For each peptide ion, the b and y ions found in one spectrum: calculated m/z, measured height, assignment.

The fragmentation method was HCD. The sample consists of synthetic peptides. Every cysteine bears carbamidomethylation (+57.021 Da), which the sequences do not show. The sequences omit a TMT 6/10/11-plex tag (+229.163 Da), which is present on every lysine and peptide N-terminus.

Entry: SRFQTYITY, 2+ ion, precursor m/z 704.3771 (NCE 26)
182.081 (15) y1;
283.129 (46) y2;
374.719 (4) b4++;
396.213 (2) y3;
425.243 (9) b5++;
473.303 (4) b2;
506.774 (52) b6++;
563.316 (100) b7++;
613.840 (99) b8++;
620.372 (2) b3;
748.430 (3) b4;
849.478 (4) b5;
1012.541 (17) b6;
1125.625 (24) b7;
1226.673 (4) b8

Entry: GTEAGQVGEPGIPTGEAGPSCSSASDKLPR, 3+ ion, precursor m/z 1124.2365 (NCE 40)
175.119 (7) y1;
272.172 (12) y2;
287.192 (6) b1;
371.760 (18) y4++;
385.256 (5) y3;
388.239 (10) b2;
429.274 (1) y5++;
517.282 (36) b3;
588.319 (31) b4;
595.341 (1) y9++;
645.341 (27) b5;
675.356 (2) y10++;
718.872 (1) y11++;
742.514 (50) y4;
767.398 (7) y12++;
773.399 (100) b6;
795.909 (9) y13++;
831.428 (7) y14++;
857.541 (3) y5;
872.468 (39) b7;
895.949 (1) y15++;
924.460 (4) y16++;
929.489 (31) b8;
944.573 (5) y6;
974.983 (2) y17++;
1015.610 (5) y7;
1023.510 (12) y18++;
1058.532 (66) b9;
1102.642 (6) y8;
1155.584 (5) b10;
1157.089 (2) y21++;
1189.674 (9) y9;
1212.606 (24) b11;
1325.690 (7) b12;
1349.704 (5) y10;
1436.736 (5) y11;
1533.789 (12) y12;
1590.811 (14) y13;
1661.848 (11) y14;
1790.890 (2) y15;
1847.912 (3) y16;
1948.960 (2) y17

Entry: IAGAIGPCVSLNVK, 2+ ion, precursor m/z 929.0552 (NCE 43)
343.254 (55) b1;
376.276 (52) y1;
414.291 (35) b2;
471.313 (75) b3;
475.344 (21) y2;
542.350 (100) b4;
589.387 (24) y3;
655.434 (35) b5;
702.471 (12) y4;
712.456 (27) b6;
789.503 (15) y5;
888.572 (5) y6;
969.539 (8) b8;
1048.602 (3) y7;
1068.607 (3) b9;
1145.655 (4) y8;
1155.639 (4) b10;
1202.677 (8) y9;
1315.760 (2) y10;
1382.766 (1) b12;
1514.856 (1) y13

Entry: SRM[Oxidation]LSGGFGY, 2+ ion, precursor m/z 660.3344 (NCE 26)
182.081 (28) y1;
239.103 (56) y2;
386.171 (21) y3;
410.731 (15) b5++;
467.753 (11) b7++;
473.303 (13) b2;
500.214 (10) y5;
541.287 (81) b8++;
569.797 (100) b9++;
587.246 (10) y6;
733.423 (8) b4;
934.498 (19) b7;
1081.566 (23) b8;
1138.588 (16) b9

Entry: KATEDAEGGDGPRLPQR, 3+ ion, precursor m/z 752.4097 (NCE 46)
175.119 (100) y1;
303.178 (6) y2;
329.736 (5) b2++;
380.260 (8) b3++;
383.738 (7) y6++;
400.230 (76) y3;
412.248 (100) y7++;
444.781 (8) b4++;
502.295 (74) b5++;
513.314 (40) y4;
526.783 (7) y10++;
537.813 (9) b6++;
587.428 (27) b1;
602.335 (11) b7++;
626.823 (9) y12++;
630.845 (4) b8++;
658.465 (7) b2;
659.356 (3) b9++;
716.870 (13) b10++;
745.380 (6) b11++;
759.513 (4) b3;
823.490 (17) y7;
888.555 (6) b4;
1003.582 (28) b5;
1432.732 (4) b10

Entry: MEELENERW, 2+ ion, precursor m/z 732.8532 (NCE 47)
205.097 (6) y1;
361.211 (40) b1;
490.253 (56) b2;
604.284 (10) y4;
619.296 (100) b3;
732.380 (30) b4;
846.410 (4) y6;
861.423 (18) b5;
975.465 (6) b6;
1104.496 (8) y8

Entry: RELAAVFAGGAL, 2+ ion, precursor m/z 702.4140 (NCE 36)
132.102 (16) y1;
203.139 (16) y2;
260.160 (3) y3;
317.182 (4) y4;
386.271 (2) b1;
388.219 (3) y5;
435.274 (46) b6++;
508.808 (70) b7++;
515.314 (3) b2;
535.287 (2) y6;
544.327 (47) b8++;
572.837 (58) b9++;
601.348 (100) b10++;
628.398 (2) b3;
636.867 (26) b11++;
699.435 (4) b4;
770.472 (15) b5;
869.541 (24) b6;
1016.609 (12) b7;
1087.646 (7) b8;
1144.668 (5) b9;
1201.689 (8) b10;
1272.726 (2) b11

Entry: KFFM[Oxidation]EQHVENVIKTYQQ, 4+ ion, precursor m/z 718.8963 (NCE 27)
147.076 (28) y1;
275.135 (23) y2;
438.198 (8) y3;
474.925 (32) b7+++;
505.298 (5) y6++;
507.948 (26) b8+++;
529.961 (5) y11+++;
539.246 (13) y4;
550.962 (42) b9+++;
554.832 (3) y7++;
579.325 (15) b5++;
588.976 (79) b10+++;
611.853 (3) y8++;
621.999 (100) b11+++;
643.354 (22) b6++;
659.694 (17) b12+++;
711.884 (34) b7++;
761.418 (16) b8++;
778.780 (56) b13+++;
812.462 (17) b14+++;
825.939 (5) b9++;
858.468 (4) y12++;
866.817 (23) b15+++;
882.961 (6) b10++;
896.504 (37) y5;
909.503 (21) b16+++;
932.495 (9) b11++;
989.037 (4) b12++;
1009.588 (28) y6;
1108.656 (3) y7;
1222.699 (9) y8;
1351.742 (6) y9

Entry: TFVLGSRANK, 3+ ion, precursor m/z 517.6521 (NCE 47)
331.218 (56) b1;
376.276 (45) y1;
431.259 (3) y6++;
478.286 (100) b2;
487.801 (6) y7++;
490.319 (34) y2;
495.800 (6) b7++;
537.335 (3) y8++;
561.356 (41) y3;
577.355 (88) b3;
588.340 (4) b9++;
610.869 (6) y9++;
690.439 (19) b4;
747.460 (12) b5;
834.492 (5) b6;
861.510 (5) y6